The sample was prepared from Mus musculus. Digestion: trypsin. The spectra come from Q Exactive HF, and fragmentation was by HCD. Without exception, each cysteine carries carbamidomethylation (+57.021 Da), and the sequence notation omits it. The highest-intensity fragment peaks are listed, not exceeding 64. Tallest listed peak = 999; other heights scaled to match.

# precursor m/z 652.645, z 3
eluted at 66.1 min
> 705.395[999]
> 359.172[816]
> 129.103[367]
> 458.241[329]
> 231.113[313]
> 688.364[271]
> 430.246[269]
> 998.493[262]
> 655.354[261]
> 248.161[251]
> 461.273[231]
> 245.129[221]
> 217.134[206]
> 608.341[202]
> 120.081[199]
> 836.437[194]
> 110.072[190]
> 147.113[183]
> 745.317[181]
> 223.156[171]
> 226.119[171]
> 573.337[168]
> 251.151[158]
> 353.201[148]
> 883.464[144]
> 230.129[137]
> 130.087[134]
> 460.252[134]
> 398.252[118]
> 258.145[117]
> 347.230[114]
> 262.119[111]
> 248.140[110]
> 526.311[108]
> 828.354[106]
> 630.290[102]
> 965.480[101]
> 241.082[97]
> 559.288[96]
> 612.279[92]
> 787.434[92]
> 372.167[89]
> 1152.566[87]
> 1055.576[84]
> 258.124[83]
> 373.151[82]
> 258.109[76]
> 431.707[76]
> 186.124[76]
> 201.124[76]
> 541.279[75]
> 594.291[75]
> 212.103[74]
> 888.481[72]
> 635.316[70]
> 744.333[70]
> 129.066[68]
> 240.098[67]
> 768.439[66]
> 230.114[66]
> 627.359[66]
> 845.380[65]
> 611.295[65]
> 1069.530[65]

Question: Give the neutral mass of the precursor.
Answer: That works out to 1954.913 Da: (m/z − 1.00728) × 3.

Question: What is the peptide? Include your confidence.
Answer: QFNKEDTQEMPFNVTK
Estimated probability: 99%

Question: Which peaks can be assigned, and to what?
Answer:
147.113	y1+
248.161	y2+
347.230	y3+
461.273	y4+
608.341	y5+
705.395	y6+
353.201	y6++
836.437	y7+
965.480	y8+
129.103	y1-H2O+
130.087	y1-NH3+
688.364	y6-NH3+
258.124	b2-H2O+
372.167	b3-H2O+
373.151	b3-NH3+
630.290	b5-NH3+
744.333	b6-H2O+
745.317	b6-NH3+
845.380	b7-H2O+
248.140	a2+
359.172	int PFN
458.241	int PFNV
559.288	int PFNVT
120.081	immonium F
Further peaks fit a co-eluting peptide: RLQQELDDATVDLGQQK, charge 3, m/z 653.01; its peaks: b3+ 398.252, y4+ 460.252, b4+ 526.311, y5+ 573.337, b5+ 655.354, b6+ 768.439, y7+ 787.434, b7+ 883.464, y8+ 888.481, b8+ 998.493, b9+ 1069.530